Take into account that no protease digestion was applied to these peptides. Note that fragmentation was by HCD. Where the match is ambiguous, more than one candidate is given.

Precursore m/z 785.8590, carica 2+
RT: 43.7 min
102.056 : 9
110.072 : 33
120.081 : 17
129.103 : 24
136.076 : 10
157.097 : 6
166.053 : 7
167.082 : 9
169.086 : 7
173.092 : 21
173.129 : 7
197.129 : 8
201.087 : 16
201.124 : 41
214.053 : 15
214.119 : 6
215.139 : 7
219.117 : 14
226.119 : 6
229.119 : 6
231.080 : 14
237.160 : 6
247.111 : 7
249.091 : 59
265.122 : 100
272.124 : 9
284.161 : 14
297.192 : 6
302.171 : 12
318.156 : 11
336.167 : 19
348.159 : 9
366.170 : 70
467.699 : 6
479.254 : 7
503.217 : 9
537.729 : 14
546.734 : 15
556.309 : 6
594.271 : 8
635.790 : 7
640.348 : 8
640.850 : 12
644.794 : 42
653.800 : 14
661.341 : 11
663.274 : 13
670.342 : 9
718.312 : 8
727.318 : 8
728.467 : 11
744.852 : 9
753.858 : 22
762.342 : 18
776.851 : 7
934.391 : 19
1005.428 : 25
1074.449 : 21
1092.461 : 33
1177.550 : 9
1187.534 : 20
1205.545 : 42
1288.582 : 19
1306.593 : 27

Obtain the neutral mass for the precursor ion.
It is 1569.703 Da, since (m/z − 1.00728) × 2 gives that value.

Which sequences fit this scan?
PTHPDDVGDASLTM[Oxidation]V, 99%

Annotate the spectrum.
mz,ion
265.122,y2
366.170,y3
479.254,y4
336.167,b3
663.274,b6
762.342,b7
934.391,b9
467.699,b9++
1005.428,b10
503.217,b10++
1092.461,b11
546.734,b11++
1205.545,b12
1306.593,b13
653.800,b13++
727.318,b14++
201.124,y2-CH4SO
247.111,y2-H2O
302.171,y3-CH4SO
348.159,y3-H2O
318.156,b3-H2O
1074.449,b11-H2O
537.729,b11-H2O++
1187.534,b12-H2O
594.271,b12-H2O++
1288.582,b13-H2O
644.794,b13-H2O++
718.312,b14-H2O++
1177.550,a12
753.858,p-CH4SO++
776.851,p-H2O++
129.103,VG-CO internal
157.097,VG internal
197.129,LT-H2O internal
215.139,LT internal
231.080,TM[Oxidation]-H2O internal
249.091,TM[Oxidation] internal
272.124,DVG internal
110.072,immonium H

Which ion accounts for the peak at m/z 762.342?
m/z 762.342 corresponds to b7, i.e. the first 7 residues (PTHPDDV), charge 1+.

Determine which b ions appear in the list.
b3, b6, b7, b9, b10, b11, b12, b13 and b14.

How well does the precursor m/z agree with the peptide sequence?
The expected m/z is 785.8563, making the error +3.4 ppm.

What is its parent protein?
Versican core protein (Vcan, Q62059), residues 104 to 118.